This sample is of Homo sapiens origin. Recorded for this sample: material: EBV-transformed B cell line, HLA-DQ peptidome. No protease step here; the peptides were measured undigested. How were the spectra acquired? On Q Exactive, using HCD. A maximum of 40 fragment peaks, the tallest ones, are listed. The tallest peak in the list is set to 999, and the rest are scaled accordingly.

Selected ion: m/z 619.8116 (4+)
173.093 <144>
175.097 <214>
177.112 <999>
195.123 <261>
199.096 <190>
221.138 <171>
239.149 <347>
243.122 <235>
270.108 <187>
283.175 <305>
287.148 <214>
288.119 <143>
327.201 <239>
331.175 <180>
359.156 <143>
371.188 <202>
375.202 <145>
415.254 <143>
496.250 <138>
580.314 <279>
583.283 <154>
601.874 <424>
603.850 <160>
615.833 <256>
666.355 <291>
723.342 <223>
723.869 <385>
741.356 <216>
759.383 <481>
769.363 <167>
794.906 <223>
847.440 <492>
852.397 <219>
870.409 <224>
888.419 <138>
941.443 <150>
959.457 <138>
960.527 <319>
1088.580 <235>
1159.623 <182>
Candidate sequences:
#1 EDLRSWTAADTAAQITQRKWE (90%)
PTMs: none; Precursor mass error: +1.2 ppm; Species: Homo sapiens
Fragment ions: [(847.440, "y_6"), (960.527, "y_7"), (1088.580, "y_8"), (1159.623, "y_9"), (580.314, "y_9^2+"), (615.833, "y_10^2+"), (666.355, "y_11^2+"), (723.869, "y_12^2+"), (759.383, "y_13^2+"), (794.906, "y_14^2+"), (888.419, "b_7"), (959.457, "b_8"), (496.250, "b_4-H2O"), (583.283, "b_5-H2O"), (769.363, "b_6-H2O"), (870.409, "b_7-H2O"), (941.443, "b_8-H2O"), (173.093, "int(TA)"), (270.108, "int(ADT-H2O)"), (288.119, "int(ADT)"), (359.156, "int(TAAD)")]